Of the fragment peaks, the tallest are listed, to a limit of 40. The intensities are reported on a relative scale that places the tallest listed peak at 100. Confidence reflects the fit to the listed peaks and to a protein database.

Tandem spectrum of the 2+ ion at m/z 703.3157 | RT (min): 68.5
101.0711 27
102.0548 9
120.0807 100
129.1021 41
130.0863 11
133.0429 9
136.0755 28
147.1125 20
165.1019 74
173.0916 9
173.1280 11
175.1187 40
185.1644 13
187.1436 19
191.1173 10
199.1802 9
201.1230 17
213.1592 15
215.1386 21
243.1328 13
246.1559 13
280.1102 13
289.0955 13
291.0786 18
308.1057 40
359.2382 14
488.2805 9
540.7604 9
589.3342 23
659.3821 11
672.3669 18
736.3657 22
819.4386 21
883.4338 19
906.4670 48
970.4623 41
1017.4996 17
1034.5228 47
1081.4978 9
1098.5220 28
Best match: FC(cam)QSFM(ox)TELAR
Chance of being right: 99%
Error: +0.2 ppm
Share of listed intensity explained: 65%
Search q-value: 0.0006
Neutral mass: 1404.617 Da
Order not shown by the fragments: F1-C2
Ions assigned:
- y1, 175.12
- y2, 246.16
- y3, 359.24
- y4, 488.28
- y5, 589.33
- y6, 736.37
- y7, 883.43
- y8, 970.46
- y9, 1098.52
- b2, 308.11
- y6-CH4SO, 672.37
- y7-CH4SO, 819.44
- y8-CH4SO, 906.47
- y9-CH4SO, 1034.52
- y9-NH3, 1081.50
- y9-H2O^2, 540.76
- a2, 280.11
- int(EL-CO), 215.14
- int(EL), 243.13
- int(C(cam)Q), 289.10
- Q immonium, 101.07
- E immonium, 102.05
- F immonium, 120.08
- C(cam) immonium, 133.04

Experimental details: Enzyme: trypsin. These are HCD spectra acquired on Q Exactive Plus.